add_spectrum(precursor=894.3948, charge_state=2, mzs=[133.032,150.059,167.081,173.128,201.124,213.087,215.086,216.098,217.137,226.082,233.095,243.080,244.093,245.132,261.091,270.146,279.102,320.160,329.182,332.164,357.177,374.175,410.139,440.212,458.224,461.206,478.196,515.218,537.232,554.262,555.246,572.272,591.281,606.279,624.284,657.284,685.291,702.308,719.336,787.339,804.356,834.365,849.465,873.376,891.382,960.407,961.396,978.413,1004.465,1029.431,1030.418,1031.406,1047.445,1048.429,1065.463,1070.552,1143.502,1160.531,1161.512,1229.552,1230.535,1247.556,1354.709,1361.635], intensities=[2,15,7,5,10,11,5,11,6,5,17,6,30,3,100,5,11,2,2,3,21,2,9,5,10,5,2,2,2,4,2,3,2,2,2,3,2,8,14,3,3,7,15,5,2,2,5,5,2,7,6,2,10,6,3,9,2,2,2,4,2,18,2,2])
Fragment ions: {"150.059": "y(1)", "279.102": "y(2)", "410.139": "y(3)", "244.093": "b(2)", "357.177": "b(3)", "458.224": "b(4)", "572.272": "b(5)", "719.336": "b(6)", "834.365": "b(7)", "891.382": "b(8)", "978.413": "b(9)", "1065.463": "b(10)", "261.091": "y(2)-H2O", "226.082": "b(2)-H2O", "440.212": "b(4)-H2O", "554.262": "b(5)-H2O", "555.246": "b(5)-NH3", "702.308": "b(6)-NH3", "873.376": "b(8)-H2O", "960.407": "b(9)-H2O", "961.396": "b(9)-NH3", "1047.445": "b(10)-H2O", "1048.429": "b(10)-NH3", "1160.531": "b(11)-H2O", "1161.512": "b(11)-NH3", "1247.556": "b(12)-H2O", "1361.635": "b(13)-NH3", "216.098": "a(2)", "329.182": "a(3)", "173.128": "int. SI-CO", "201.124": "int. SI", "217.137": "int. LM-CO", "245.132": "int. LM", "332.164": "int. SLM", "374.175": "int. LME", "461.206": "int. SLME", "478.196": "int. TNFD"}
Interpretation: NELTNFDGSSISLMEM
Match confidence: very strong, 99%
Modified residues: none | Precursor mass error: -0.2 ppm | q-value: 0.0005 | Precursor neutral mass: 1786.775 Da | Order not shown by the fragments: N1-E2, I11-L13

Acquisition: Organisms in this study: Spodoptera frugiperda and Trichoplusia ni. Experimental condition: strain: High Five; material: cells; extract: tryptic peptides, high pH reversed-phase prefractionated; method: MaxQuant Andromeda peak list, HCD FTMS. The protease used was trypsin. Where isotope peaks gave a fragment's charge, it was converted to its singly charged m/z.